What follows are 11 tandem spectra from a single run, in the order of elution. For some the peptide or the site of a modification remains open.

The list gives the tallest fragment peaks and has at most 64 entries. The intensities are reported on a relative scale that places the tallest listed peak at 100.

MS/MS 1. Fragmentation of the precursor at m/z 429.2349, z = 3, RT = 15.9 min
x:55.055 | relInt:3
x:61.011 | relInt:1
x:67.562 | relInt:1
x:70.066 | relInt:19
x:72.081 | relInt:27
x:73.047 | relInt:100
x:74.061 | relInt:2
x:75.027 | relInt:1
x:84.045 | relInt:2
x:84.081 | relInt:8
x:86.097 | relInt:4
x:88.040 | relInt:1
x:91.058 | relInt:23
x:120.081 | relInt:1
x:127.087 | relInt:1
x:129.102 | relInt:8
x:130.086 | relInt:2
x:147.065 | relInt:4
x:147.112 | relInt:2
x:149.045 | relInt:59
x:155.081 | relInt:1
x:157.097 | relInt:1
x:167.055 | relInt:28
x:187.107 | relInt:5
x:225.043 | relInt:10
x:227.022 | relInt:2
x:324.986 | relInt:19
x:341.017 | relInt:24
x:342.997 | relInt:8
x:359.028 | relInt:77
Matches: no peptide assigned
Neutral mass: 1284.683 Da

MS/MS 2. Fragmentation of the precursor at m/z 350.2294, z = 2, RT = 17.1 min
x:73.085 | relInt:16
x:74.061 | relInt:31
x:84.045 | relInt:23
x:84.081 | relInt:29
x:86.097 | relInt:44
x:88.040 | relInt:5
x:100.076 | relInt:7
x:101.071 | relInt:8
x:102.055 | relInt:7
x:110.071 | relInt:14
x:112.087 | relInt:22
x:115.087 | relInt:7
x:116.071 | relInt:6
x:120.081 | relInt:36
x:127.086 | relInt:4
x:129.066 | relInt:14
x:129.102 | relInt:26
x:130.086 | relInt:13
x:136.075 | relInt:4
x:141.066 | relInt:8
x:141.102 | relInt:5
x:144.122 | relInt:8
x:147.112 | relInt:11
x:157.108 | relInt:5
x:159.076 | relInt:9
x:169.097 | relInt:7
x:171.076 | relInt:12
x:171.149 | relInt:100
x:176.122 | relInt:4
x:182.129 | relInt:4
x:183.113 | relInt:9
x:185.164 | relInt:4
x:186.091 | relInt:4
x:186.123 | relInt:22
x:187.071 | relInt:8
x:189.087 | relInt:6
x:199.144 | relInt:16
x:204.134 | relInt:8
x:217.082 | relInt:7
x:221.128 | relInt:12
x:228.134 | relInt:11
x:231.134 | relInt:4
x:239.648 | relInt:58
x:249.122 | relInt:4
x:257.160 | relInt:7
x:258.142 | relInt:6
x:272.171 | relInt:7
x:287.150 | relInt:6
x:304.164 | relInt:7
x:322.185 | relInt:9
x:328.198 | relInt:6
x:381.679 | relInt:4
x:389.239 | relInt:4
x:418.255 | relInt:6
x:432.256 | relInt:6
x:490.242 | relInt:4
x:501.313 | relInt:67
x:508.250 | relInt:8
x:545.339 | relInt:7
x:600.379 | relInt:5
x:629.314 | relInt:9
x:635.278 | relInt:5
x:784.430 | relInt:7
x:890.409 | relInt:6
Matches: no reliable match
Neutral mass: 698.444 Da

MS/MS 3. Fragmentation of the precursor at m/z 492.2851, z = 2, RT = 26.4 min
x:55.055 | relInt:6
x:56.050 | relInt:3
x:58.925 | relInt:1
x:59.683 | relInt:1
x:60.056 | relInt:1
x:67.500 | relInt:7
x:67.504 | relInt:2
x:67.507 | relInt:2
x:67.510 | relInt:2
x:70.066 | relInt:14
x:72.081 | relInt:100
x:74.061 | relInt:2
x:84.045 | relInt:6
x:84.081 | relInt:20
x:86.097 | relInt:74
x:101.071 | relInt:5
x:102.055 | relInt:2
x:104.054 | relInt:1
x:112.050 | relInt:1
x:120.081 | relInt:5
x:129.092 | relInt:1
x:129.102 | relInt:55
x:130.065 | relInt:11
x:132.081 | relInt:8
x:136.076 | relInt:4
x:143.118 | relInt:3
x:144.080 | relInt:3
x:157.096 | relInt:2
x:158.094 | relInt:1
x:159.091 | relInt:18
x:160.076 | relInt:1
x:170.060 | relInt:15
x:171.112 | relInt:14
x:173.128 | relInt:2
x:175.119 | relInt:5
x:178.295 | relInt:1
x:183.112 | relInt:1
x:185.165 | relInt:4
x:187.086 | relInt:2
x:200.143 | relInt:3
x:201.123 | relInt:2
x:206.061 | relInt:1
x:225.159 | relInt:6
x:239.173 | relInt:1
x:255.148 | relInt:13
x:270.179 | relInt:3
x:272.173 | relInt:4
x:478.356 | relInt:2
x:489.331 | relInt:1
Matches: no confident match
Neutral mass: 982.556 Da

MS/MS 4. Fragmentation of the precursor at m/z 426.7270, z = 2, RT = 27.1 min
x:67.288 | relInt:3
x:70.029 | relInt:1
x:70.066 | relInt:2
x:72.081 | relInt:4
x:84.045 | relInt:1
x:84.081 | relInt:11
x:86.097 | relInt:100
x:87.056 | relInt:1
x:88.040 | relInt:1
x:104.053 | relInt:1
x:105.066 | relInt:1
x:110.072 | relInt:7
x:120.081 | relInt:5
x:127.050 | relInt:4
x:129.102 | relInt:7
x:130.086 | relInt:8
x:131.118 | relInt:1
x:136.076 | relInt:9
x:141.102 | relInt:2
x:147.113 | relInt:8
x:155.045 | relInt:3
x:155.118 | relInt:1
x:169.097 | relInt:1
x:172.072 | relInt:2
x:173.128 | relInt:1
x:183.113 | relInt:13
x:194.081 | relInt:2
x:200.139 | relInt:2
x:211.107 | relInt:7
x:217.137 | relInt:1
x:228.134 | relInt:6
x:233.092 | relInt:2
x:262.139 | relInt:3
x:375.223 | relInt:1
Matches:
- VQYVTDK	0.30
Neutral mass: 851.439 Da
Peak assignments:
x:67.288 | relInt:3 | id:?
x:70.029 | relInt:1 | id:?
x:70.066 | relInt:2 | id:?
x:72.081 | relInt:4 | id:Imm-V
x:84.045 | relInt:1 | id:Imm-Q-NH3
x:84.081 | relInt:11 | id:Imm-K-NH3
x:86.097 | relInt:100 | id:?
x:87.056 | relInt:1 | id:?
x:88.040 | relInt:1 | id:Imm-D
x:104.053 | relInt:1 | id:?
x:105.066 | relInt:1 | id:?
x:110.072 | relInt:7 | id:?
x:120.081 | relInt:5 | id:?
x:127.050 | relInt:4 | id:?
x:129.102 | relInt:7 | id:y1-H2O
x:130.086 | relInt:8 | id:y1-NH3
x:131.118 | relInt:1 | id:?
x:136.076 | relInt:9 | id:Imm-Y
x:141.102 | relInt:2 | id:?
x:147.113 | relInt:8 | id:y1
x:155.045 | relInt:3 | id:?
x:155.118 | relInt:1 | id:?
x:169.097 | relInt:1 | id:?
x:172.072 | relInt:2 | id:?
x:173.128 | relInt:1 | id:?
x:183.113 | relInt:13 | id:?
x:194.081 | relInt:2 | id:?
x:200.139 | relInt:2 | id:a2
x:211.107 | relInt:7 | id:b2-NH3
x:217.137 | relInt:1 | id:?
x:228.134 | relInt:6 | id:b2
x:233.092 | relInt:2 | id:?
x:262.139 | relInt:3 | id:y2
x:375.223 | relInt:1 | id:?

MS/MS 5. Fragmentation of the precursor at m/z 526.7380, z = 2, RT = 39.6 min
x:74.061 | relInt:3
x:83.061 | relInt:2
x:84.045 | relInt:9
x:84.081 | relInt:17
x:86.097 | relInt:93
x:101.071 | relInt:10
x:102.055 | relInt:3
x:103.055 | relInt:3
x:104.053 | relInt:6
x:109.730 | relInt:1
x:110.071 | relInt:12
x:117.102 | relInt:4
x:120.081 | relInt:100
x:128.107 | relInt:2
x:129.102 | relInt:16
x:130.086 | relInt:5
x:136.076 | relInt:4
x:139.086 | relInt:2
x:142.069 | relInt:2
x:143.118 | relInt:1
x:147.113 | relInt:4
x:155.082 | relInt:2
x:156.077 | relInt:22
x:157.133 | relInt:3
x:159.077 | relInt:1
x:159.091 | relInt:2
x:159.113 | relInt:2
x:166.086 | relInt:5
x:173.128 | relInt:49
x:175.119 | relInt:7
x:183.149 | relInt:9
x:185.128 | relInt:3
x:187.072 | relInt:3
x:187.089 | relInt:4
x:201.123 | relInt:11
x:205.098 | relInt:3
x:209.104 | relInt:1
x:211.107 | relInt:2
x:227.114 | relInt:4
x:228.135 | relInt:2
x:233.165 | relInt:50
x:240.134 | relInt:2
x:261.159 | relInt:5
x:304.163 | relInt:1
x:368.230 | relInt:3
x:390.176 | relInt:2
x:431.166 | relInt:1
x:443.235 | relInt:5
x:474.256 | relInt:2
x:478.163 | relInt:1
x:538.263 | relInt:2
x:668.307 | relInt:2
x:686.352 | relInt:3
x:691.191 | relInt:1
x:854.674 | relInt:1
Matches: not identified
Neutral mass: 1051.461 Da

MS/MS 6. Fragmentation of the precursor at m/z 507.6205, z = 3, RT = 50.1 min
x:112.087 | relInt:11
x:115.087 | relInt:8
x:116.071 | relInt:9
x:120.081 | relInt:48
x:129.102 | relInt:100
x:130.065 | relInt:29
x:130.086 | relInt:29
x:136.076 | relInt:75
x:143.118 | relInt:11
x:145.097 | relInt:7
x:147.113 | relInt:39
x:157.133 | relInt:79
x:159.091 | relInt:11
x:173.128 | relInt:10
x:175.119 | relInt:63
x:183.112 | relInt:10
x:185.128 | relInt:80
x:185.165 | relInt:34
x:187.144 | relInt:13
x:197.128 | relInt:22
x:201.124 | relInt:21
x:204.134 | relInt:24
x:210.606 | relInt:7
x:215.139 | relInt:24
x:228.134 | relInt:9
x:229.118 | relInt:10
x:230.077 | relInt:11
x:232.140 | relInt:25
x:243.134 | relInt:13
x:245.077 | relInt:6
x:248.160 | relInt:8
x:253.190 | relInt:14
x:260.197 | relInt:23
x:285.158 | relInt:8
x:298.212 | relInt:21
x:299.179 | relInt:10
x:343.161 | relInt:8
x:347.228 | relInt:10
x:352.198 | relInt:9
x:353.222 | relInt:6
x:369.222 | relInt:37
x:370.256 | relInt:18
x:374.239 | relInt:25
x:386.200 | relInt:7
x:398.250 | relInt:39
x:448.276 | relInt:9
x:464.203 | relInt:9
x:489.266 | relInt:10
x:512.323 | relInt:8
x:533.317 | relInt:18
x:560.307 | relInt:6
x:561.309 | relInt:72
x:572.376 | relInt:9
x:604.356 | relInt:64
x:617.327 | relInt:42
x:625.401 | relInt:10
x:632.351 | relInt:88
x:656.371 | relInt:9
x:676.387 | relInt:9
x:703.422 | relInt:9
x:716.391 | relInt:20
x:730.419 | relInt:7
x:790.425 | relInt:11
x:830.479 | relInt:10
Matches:
- RAAVYAVNDLTSLK	0.99
Calculated mass: 1519.8358 Da
Backbone bonds with an ion: 10 of 13
Protein's organism: Priestia megaterium
Neutral mass: 1519.840 Da
Order taken from the database: R1-A3, D9-L10
Peak assignments:
x:112.087 | relInt:11 | id:Imm-R-NH3
x:115.087 | relInt:8 | id:?
x:116.071 | relInt:9 | id:?
x:120.081 | relInt:48 | id:?
x:129.102 | relInt:100 | id:y1-H2O
x:130.065 | relInt:29 | id:?
x:130.086 | relInt:29 | id:y1-NH3
x:136.076 | relInt:75 | id:Imm-Y
x:143.118 | relInt:11 | id:?
x:145.097 | relInt:7 | id:?
x:147.113 | relInt:39 | id:y1
x:157.133 | relInt:79 | id:?
x:159.091 | relInt:11 | id:?
x:173.128 | relInt:10 | id:?
x:175.119 | relInt:63 | id:?
x:183.112 | relInt:10 | id:?
x:185.128 | relInt:80 | id:?
x:185.165 | relInt:34 | id:?
x:187.144 | relInt:13 | id:?
x:197.128 | relInt:22 | id:?
x:201.124 | relInt:21 | id:?
x:204.134 | relInt:24 | id:?
x:210.606 | relInt:7 | id:?
x:215.139 | relInt:24 | id:?
x:228.134 | relInt:9 | id:?
x:229.118 | relInt:10 | id:?
x:230.077 | relInt:11 | id:?
x:232.140 | relInt:25 | id:?
x:243.134 | relInt:13 | id:?
x:245.077 | relInt:6 | id:?
x:248.160 | relInt:8 | id:?
x:253.190 | relInt:14 | id:?
x:260.197 | relInt:23 | id:y2
x:285.158 | relInt:8 | id:?
x:298.212 | relInt:21 | id:?
x:299.179 | relInt:10 | id:b3
x:343.161 | relInt:8 | id:int NDL
x:347.228 | relInt:10 | id:y3
x:352.198 | relInt:9 | id:?
x:353.222 | relInt:6 | id:?
x:369.222 | relInt:37 | id:?
x:370.256 | relInt:18 | id:a4
x:374.239 | relInt:25 | id:?
x:386.200 | relInt:7 | id:?
x:398.250 | relInt:39 | id:b4
x:448.276 | relInt:9 | id:y4
x:464.203 | relInt:9 | id:?
x:489.266 | relInt:10 | id:?
x:512.323 | relInt:8 | id:?
x:533.317 | relInt:18 | id:a5
x:560.307 | relInt:6 | id:?
x:561.309 | relInt:72 | id:b5
x:572.376 | relInt:9 | id:?
x:604.356 | relInt:64 | id:a6
x:617.327 | relInt:42 | id:?
x:625.401 | relInt:10 | id:?
x:632.351 | relInt:88 | id:b6
x:656.371 | relInt:9 | id:?
x:676.387 | relInt:9 | id:y6
x:703.422 | relInt:9 | id:?
x:716.391 | relInt:20 | id:?
x:730.419 | relInt:7 | id:?
x:790.425 | relInt:11 | id:y7
x:830.479 | relInt:10 | id:?

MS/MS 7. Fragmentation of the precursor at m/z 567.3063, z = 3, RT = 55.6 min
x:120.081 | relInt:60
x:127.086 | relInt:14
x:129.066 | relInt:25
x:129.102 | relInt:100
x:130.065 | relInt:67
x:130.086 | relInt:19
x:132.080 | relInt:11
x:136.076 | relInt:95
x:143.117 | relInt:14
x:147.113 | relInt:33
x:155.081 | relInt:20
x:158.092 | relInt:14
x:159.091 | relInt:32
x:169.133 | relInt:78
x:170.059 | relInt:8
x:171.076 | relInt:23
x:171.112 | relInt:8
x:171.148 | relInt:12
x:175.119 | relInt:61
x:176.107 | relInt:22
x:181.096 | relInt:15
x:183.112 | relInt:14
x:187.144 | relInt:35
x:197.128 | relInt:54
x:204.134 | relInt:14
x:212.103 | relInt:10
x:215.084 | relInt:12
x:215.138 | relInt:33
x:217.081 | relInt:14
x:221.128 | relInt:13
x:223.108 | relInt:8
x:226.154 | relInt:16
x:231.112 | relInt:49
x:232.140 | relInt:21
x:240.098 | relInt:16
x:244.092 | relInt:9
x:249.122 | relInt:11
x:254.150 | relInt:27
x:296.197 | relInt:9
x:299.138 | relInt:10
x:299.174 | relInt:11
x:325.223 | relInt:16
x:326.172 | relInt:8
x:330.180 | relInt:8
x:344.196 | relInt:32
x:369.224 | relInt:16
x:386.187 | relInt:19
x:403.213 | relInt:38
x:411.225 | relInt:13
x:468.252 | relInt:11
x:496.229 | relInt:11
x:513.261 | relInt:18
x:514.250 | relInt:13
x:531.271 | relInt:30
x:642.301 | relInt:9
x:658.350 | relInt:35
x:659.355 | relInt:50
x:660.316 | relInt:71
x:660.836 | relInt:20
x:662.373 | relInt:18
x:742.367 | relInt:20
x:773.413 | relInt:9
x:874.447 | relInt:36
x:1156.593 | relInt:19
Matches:
- EIKNEIVTLEQPMR	0.90
Calculated mass: 1698.8975 Da
Backbone bonds with an ion: 5 of 13
Protein's organism: Priestia megaterium
Neutral mass: 1698.897 Da
Order taken from the database: E1-V7, T8-L9, P12-M13
Peak assignments:
x:120.081 | relInt:60 | id:?
x:127.086 | relInt:14 | id:?
x:129.066 | relInt:25 | id:?
x:129.102 | relInt:100 | id:?
x:130.065 | relInt:67 | id:?
x:130.086 | relInt:19 | id:?
x:132.080 | relInt:11 | id:?
x:136.076 | relInt:95 | id:?
x:143.117 | relInt:14 | id:?
x:147.113 | relInt:33 | id:?
x:155.081 | relInt:20 | id:?
x:158.092 | relInt:14 | id:y1-NH3
x:159.091 | relInt:32 | id:?
x:169.133 | relInt:78 | id:?
x:170.059 | relInt:8 | id:?
x:171.076 | relInt:23 | id:?
x:171.112 | relInt:8 | id:?
x:171.148 | relInt:12 | id:?
x:175.119 | relInt:61 | id:y1
x:176.107 | relInt:22 | id:?
x:181.096 | relInt:15 | id:?
x:183.112 | relInt:14 | id:?
x:187.144 | relInt:35 | id:?
x:197.128 | relInt:54 | id:?
x:204.134 | relInt:14 | id:?
x:212.103 | relInt:10 | id:?
x:215.084 | relInt:12 | id:?
x:215.138 | relInt:33 | id:a2
x:217.081 | relInt:14 | id:?
x:221.128 | relInt:13 | id:?
x:223.108 | relInt:8 | id:?
x:226.154 | relInt:16 | id:?
x:231.112 | relInt:49 | id:?
x:232.140 | relInt:21 | id:?
x:240.098 | relInt:16 | id:?
x:244.092 | relInt:9 | id:?
x:249.122 | relInt:11 | id:?
x:254.150 | relInt:27 | id:?
x:296.197 | relInt:9 | id:?
x:299.138 | relInt:10 | id:?
x:299.174 | relInt:11 | id:?
x:325.223 | relInt:16 | id:?
x:326.172 | relInt:8 | id:?
x:330.180 | relInt:8 | id:?
x:344.196 | relInt:32 | id:?
x:369.224 | relInt:16 | id:?
x:386.187 | relInt:19 | id:y3-NH3
x:403.213 | relInt:38 | id:y3
x:411.225 | relInt:13 | id:?
x:468.252 | relInt:11 | id:?
x:496.229 | relInt:11 | id:?
x:513.261 | relInt:18 | id:y4-H2O
x:514.250 | relInt:13 | id:y4-NH3
x:531.271 | relInt:30 | id:y4
x:642.301 | relInt:9 | id:y5-H2O
x:658.350 | relInt:35 | id:?
x:659.355 | relInt:50 | id:?
x:660.316 | relInt:71 | id:y5
x:660.836 | relInt:20 | id:?
x:662.373 | relInt:18 | id:?
x:742.367 | relInt:20 | id:?
x:773.413 | relInt:9 | id:?
x:874.447 | relInt:36 | id:y7
x:1156.593 | relInt:19 | id:?

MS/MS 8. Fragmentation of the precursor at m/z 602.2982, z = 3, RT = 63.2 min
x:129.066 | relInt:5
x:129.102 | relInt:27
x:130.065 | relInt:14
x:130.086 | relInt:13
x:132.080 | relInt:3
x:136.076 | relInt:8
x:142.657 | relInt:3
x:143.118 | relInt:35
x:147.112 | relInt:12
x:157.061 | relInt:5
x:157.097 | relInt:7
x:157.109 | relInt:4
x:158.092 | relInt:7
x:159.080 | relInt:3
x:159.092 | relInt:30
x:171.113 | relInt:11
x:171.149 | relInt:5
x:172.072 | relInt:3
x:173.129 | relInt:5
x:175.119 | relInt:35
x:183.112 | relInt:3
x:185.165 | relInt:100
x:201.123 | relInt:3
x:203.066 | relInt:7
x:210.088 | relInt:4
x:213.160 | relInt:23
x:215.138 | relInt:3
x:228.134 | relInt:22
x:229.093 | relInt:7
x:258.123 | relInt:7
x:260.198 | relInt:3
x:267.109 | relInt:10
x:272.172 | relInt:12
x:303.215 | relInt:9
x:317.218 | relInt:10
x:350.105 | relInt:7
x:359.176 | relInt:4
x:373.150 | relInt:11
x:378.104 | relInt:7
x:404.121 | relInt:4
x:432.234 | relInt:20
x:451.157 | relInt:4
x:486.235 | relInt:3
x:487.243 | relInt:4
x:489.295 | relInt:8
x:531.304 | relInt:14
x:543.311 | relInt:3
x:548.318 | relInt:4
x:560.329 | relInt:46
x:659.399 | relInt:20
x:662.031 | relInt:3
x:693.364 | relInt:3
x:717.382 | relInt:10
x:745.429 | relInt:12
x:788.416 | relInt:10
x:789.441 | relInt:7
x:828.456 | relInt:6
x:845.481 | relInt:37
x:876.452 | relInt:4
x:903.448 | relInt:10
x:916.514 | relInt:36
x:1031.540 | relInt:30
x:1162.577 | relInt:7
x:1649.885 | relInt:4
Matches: no peptide assigned
Neutral mass: 1803.873 Da

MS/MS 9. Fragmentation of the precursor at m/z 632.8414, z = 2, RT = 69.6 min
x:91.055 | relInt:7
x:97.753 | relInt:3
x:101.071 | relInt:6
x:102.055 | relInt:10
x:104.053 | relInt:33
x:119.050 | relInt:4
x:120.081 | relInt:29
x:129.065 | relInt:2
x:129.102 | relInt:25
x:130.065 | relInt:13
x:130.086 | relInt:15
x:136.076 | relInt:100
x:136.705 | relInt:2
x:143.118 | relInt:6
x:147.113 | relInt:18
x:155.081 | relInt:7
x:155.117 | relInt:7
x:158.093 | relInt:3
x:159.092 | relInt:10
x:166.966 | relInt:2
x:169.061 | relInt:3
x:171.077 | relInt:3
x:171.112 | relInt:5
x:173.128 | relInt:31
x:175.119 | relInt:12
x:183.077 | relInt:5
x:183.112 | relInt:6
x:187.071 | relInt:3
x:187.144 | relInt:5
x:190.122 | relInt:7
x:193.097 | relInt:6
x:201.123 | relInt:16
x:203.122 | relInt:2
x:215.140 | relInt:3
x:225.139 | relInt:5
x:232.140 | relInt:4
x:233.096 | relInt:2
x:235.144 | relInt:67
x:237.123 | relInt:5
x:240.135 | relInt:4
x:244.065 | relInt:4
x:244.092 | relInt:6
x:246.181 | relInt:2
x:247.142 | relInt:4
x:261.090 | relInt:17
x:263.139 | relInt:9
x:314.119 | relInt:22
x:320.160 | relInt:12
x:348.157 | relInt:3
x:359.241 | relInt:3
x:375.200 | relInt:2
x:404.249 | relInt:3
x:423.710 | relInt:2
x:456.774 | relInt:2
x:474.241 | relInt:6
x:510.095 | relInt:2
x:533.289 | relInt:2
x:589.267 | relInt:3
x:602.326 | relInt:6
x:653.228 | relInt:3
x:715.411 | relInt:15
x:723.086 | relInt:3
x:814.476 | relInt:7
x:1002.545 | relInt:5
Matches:
- YVGMVLNEALR	0.90
Calculated mass: 1263.6645 Da
Backbone bonds with an ion: 7 of 10
Protein's organism: Priestia megaterium
Neutral mass: 1263.668 Da
Order taken from the database: Y1-V2, N7-E8, A9-L10
Peak assignments:
x:91.055 | relInt:7 | id:?
x:97.753 | relInt:3 | id:?
x:101.071 | relInt:6 | id:?
x:102.055 | relInt:10 | id:Imm-E
x:104.053 | relInt:33 | id:Imm-M
x:119.050 | relInt:4 | id:?
x:120.081 | relInt:29 | id:?
x:129.065 | relInt:2 | id:?
x:129.102 | relInt:25 | id:?
x:130.065 | relInt:13 | id:?
x:130.086 | relInt:15 | id:?
x:136.076 | relInt:100 | id:Imm-Y
x:136.705 | relInt:2 | id:?
x:143.118 | relInt:6 | id:?
x:147.113 | relInt:18 | id:?
x:155.081 | relInt:7 | id:?
x:155.117 | relInt:7 | id:?
x:158.093 | relInt:3 | id:y1-NH3
x:159.092 | relInt:10 | id:?
x:166.966 | relInt:2 | id:?
x:169.061 | relInt:3 | id:?
x:171.077 | relInt:3 | id:?
x:171.112 | relInt:5 | id:?
x:173.128 | relInt:31 | id:?
x:175.119 | relInt:12 | id:y1
x:183.077 | relInt:5 | id:?
x:183.112 | relInt:6 | id:?
x:187.071 | relInt:3 | id:?
x:187.144 | relInt:5 | id:?
x:190.122 | relInt:7 | id:?
x:193.097 | relInt:6 | id:?
x:201.123 | relInt:16 | id:?
x:203.122 | relInt:2 | id:?
x:215.140 | relInt:3 | id:?
x:225.139 | relInt:5 | id:?
x:232.140 | relInt:4 | id:?
x:233.096 | relInt:2 | id:?
x:235.144 | relInt:67 | id:a2
x:237.123 | relInt:5 | id:?
x:240.135 | relInt:4 | id:?
x:244.065 | relInt:4 | id:?
x:244.092 | relInt:6 | id:int NE
x:246.181 | relInt:2 | id:?
x:247.142 | relInt:4 | id:?
x:261.090 | relInt:17 | id:?
x:263.139 | relInt:9 | id:b2
x:314.119 | relInt:22 | id:?
x:320.160 | relInt:12 | id:b3
x:348.157 | relInt:3 | id:?
x:359.241 | relInt:3 | id:y3
x:375.200 | relInt:2 | id:?
x:404.249 | relInt:3 | id:?
x:423.710 | relInt:2 | id:?
x:456.774 | relInt:2 | id:?
x:474.241 | relInt:6 | id:?
x:510.095 | relInt:2 | id:?
x:533.289 | relInt:2 | id:?
x:589.267 | relInt:3 | id:?
x:602.326 | relInt:6 | id:y5
x:653.228 | relInt:3 | id:?
x:715.411 | relInt:15 | id:y6
x:723.086 | relInt:3 | id:?
x:814.476 | relInt:7 | id:y7
x:1002.545 | relInt:5 | id:y9

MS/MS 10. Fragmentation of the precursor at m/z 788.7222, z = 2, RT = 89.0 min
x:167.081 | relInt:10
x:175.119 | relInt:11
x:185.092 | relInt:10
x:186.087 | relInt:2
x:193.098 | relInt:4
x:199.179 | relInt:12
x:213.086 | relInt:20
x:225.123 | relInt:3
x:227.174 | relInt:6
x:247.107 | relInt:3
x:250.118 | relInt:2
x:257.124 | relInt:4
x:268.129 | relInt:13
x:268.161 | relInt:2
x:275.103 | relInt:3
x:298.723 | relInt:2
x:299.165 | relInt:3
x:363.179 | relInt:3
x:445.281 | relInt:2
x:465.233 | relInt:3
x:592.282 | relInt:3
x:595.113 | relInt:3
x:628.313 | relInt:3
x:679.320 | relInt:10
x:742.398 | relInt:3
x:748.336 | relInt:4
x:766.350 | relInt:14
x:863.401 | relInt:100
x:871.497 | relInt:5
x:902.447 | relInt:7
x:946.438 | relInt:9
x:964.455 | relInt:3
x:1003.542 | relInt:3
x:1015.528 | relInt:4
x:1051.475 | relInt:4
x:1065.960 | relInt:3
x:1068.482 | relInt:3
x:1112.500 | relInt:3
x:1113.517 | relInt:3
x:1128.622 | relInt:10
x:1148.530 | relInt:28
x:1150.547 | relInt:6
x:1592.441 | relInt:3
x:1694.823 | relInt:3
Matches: not identified
Neutral mass: 1575.430 Da

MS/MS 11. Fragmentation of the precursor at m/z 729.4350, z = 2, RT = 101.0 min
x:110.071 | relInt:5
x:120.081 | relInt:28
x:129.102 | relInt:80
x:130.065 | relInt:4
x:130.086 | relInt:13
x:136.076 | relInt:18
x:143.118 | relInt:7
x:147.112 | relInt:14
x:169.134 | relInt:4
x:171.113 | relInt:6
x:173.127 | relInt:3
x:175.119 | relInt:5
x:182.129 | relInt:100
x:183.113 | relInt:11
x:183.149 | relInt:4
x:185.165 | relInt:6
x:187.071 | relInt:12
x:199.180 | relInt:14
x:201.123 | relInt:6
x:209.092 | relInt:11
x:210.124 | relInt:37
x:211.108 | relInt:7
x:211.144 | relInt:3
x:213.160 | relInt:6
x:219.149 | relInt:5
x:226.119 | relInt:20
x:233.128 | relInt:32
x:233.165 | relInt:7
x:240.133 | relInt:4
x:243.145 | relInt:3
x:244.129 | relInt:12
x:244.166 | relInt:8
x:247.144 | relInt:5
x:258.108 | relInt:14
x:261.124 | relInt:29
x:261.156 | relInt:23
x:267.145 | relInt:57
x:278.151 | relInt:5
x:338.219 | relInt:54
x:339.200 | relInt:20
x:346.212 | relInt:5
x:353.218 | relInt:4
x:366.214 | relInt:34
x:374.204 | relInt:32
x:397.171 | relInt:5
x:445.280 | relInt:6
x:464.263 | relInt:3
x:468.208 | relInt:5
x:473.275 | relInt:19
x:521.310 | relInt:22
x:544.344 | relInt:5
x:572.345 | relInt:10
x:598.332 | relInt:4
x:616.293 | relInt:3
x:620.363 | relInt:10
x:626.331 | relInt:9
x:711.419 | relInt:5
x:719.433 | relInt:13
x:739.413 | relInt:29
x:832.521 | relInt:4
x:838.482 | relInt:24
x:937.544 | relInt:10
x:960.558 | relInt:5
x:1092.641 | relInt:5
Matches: unidentified
Neutral mass: 1456.855 Da

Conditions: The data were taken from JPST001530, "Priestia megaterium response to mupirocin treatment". Taxon: Priestia megaterium NBRC 15308 = ATCC 14581. Enzymatic digestion was performed using trypsin. MS/MS acquired on Q Exactive.